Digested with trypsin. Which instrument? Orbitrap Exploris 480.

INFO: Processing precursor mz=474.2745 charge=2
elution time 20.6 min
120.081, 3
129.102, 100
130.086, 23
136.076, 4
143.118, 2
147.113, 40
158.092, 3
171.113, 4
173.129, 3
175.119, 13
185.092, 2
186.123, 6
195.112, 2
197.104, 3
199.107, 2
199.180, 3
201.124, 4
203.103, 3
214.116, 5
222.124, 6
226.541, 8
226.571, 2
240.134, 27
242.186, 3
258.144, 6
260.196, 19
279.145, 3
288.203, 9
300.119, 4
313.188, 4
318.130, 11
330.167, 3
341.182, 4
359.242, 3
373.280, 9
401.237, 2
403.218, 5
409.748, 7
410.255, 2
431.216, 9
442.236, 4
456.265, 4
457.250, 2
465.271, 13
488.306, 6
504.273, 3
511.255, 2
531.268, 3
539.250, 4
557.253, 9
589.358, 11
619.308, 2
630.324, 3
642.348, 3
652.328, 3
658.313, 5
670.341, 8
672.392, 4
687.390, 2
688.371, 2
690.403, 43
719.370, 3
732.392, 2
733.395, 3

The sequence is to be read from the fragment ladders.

Precursor m/z = 474.2745, charge = 2+, neutral mass = 946.534 Da.

The y ions, taken from the C-terminus, build up from water plus a proton (19.018):
y1 147.113: +128.095 = K
y2 260.196: +113.083 = L/I
y3 373.280: +113.084 = L/I
y4 488.306: +115.026 = D
y5 589.358: +101.052 = T
y6 690.403: +101.045 = T
Beyond the last y ion, up to the whole peptide (MH+): 257.14 = possibly E + K, or R + T

These steps get as far as [257.14 Da]TTDLLK, leaving the gaps open. L = Leu or Ile.

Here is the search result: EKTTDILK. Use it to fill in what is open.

257.14 = EK (calculated 257.138)
Its calculated mass is 946.534 Da, and the precursor gives 946.534.

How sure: 99%
Annotated peaks:
129.10: y1-18
130.09: y1-17
147.11: y1
185.09: internal-TT-18
203.10: internal-TT
240.13: b2-18
242.19: y2-18
258.14: b2
260.20: y2
300.12: internal-TTD-18
318.13: internal-TTD
330.17: internal-TDI
341.18: b3-18
373.28: y3
401.24: y7-17^2+
409.75: y7^2+
431.22: internal-TTDI
465.27: precursor-18^2+
488.31: y4
557.25: b5-18
589.36: y5
670.34: b6-18
672.39: y6-18
690.40: y6